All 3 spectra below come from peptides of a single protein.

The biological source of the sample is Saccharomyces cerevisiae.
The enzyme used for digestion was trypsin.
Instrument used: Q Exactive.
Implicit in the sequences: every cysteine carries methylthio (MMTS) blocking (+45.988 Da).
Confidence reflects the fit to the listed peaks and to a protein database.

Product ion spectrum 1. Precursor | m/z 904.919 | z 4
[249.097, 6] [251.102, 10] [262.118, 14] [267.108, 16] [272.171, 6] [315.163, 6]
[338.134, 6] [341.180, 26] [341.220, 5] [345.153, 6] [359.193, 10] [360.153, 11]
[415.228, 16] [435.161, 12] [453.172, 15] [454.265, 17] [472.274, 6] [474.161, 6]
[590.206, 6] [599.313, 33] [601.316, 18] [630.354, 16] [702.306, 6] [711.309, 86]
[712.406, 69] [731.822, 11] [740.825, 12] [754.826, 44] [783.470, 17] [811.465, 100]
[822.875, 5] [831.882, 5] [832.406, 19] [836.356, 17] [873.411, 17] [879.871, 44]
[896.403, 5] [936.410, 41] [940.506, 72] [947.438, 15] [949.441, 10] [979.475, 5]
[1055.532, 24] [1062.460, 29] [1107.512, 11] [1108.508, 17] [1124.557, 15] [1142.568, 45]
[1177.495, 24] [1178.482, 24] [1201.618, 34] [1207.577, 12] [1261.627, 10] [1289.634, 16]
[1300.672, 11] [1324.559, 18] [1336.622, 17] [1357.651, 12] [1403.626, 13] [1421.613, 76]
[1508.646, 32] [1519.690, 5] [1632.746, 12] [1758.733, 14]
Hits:
#1 ALREEIVEN[Deamidated]SFNDNLLSYSPFDDDSDSKGNPK (0.99)
Peak identities:
251.102  int. SY
262.118  int. FN
338.134  int. SYS
341.180  y3-NH3
360.153  int. PFD
415.228  y4
590.206  int. PFDDD
599.313  b5
630.354  y6
702.306  y13-H2O++
711.309  y13++
754.826  y14++
783.470  a7
811.465  b7
832.406  y8
836.356  y15++
873.411  b15++
879.871  y16++
936.410  y17++
940.506  b8
947.438  y9
1055.532  b9
1062.460  y10
1124.557  b10-H2O
1142.568  b10
1177.495  y11
1289.634  b11
1324.559  y12
1421.613  y13
1508.646  y14
1632.746  b14
1758.733  y16

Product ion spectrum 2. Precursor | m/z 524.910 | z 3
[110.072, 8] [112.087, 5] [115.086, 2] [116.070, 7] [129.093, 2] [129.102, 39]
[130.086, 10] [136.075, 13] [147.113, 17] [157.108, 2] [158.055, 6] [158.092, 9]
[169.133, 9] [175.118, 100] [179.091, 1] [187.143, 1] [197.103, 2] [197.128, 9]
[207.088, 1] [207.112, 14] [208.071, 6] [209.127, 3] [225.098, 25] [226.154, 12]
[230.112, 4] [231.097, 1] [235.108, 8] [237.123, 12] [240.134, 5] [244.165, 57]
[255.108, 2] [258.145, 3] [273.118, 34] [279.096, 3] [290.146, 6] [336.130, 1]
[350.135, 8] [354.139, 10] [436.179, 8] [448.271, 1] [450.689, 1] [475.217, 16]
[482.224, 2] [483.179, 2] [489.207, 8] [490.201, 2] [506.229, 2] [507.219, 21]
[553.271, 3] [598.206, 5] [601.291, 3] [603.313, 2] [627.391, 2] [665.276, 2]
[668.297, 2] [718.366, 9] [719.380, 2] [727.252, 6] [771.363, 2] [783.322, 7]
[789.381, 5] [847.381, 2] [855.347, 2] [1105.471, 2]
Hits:
#1 SHEEN[Deamidated]EKPVYDPK (0.99)
Peak identities:
110.072  imm. H
129.102  y1-H2O
130.086  y1-NH3
136.075  imm. Y
147.113  y1
197.103  a2
207.088  b2-H2O
225.098  b2
226.154  y2-H2O
244.165  y2
336.130  b3-H2O
354.139  b3
475.217  int. PVYD
483.179  b4
598.206  b5
601.291  y10-H2O++
603.313  y5-H2O
665.276  b11++
718.366  y6
727.252  b6
855.347  b7

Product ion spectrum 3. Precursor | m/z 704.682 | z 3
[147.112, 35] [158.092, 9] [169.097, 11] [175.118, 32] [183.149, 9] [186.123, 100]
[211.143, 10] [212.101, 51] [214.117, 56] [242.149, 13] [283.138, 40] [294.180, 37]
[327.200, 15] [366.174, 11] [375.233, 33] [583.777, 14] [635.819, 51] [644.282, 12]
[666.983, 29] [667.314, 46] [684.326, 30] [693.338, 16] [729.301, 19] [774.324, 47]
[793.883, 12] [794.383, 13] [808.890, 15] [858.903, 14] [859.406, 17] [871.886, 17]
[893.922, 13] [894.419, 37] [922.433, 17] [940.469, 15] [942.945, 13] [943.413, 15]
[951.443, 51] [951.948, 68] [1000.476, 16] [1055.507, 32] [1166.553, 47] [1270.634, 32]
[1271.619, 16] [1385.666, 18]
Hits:
#1 IPNATTEN[Deamidated]SKDKQNEFFK (0.98)
Peak identities:
147.112  y1
183.149  a2
211.143  b2
283.138  int. PNA
294.180  y2
635.819  y10++
666.983  y17+++
667.314  y5-NH3
684.326  y5
693.338  y11++
794.383  y6-H2O
858.903  y14++
859.406  y14++ 13C
894.419  y15++
951.443  y16++
951.948  y16++ 13C
1055.507  y8
1270.634  y10
1385.666  y11

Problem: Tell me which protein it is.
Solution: Protein ECM21 (ECM21, P38167).

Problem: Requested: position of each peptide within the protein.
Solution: ALREEIVENSFNDNLLSYSPFDDDSDSKGNPK (685-716), SHEENEKPVYDPK (788-800), IPNATTENSKDKQNEFFK (1053-1070).

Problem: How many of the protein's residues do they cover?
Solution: Out of 1117 residues, 63; that is 6%.